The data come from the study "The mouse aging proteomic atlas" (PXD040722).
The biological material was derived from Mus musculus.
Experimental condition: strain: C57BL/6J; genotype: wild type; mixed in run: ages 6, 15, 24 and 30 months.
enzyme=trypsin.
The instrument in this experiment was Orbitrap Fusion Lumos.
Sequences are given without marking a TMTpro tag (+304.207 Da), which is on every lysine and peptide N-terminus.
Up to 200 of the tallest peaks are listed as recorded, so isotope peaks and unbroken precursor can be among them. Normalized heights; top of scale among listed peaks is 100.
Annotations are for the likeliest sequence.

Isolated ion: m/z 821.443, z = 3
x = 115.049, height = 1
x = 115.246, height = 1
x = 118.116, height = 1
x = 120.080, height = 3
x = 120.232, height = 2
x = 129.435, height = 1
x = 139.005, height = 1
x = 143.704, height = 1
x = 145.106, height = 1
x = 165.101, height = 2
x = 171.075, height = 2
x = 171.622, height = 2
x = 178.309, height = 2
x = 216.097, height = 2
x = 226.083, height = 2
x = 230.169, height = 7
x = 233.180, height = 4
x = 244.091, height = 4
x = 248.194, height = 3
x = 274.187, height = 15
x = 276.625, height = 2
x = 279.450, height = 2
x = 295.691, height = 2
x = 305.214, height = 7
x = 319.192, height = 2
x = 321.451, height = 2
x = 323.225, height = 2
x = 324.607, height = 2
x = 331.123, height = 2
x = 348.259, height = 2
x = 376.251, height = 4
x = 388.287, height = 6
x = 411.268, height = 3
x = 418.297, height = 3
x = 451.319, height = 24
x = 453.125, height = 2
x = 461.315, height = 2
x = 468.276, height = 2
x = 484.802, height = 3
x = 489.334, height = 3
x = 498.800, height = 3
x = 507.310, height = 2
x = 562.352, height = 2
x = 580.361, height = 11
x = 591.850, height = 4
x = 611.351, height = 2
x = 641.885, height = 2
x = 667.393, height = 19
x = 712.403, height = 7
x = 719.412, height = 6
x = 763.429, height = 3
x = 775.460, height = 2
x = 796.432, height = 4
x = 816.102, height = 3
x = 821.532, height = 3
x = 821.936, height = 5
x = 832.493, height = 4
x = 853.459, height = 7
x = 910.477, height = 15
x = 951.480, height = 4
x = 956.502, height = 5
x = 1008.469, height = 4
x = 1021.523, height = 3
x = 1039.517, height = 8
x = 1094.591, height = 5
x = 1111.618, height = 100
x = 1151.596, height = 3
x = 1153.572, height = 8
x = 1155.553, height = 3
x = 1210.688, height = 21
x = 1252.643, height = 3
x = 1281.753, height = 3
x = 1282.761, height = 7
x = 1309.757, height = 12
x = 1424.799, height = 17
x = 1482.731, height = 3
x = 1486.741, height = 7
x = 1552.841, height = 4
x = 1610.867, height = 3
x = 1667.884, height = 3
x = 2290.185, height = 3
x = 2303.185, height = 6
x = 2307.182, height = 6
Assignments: 115.05 is internal GG, 120.08 is imm(F), 216.10 is internal NE-CO, 226.08 is internal NE-H2O, 244.09 is internal NE, 305.21 is tag ion, 331.12 is internal GGES, 451.32 is y1, 461.32 is b1, 498.80 is b5^2, 562.35 is y2-H2O, 580.36 is y2, 667.39 is y3, 712.40 is b9^2, 719.41 is b3-NH3, 796.43 is y4, 832.49 is b4-NH3, 853.46 is y5, 910.48 is y6, 1039.52 is y7, 1094.59 is b6-NH3, 1111.62 is b6, 1153.57 is y8, 1210.69 is b7, 1281.75 is a8, 1309.76 is b8, 1552.84 is b10
Best hit: RQFIFDVVNEGGESEK [0.99]
Modifications: only the fixed ones; Elemental formula: C97[13C]14H174N24[15N]4O34; Share of listed intensity explained: 60%; From protein: Ryanodine receptor 1 (Ryr1, E9PZQ0); Organism: Mus musculus; Residues whose order the peaks leave open: Q2-F5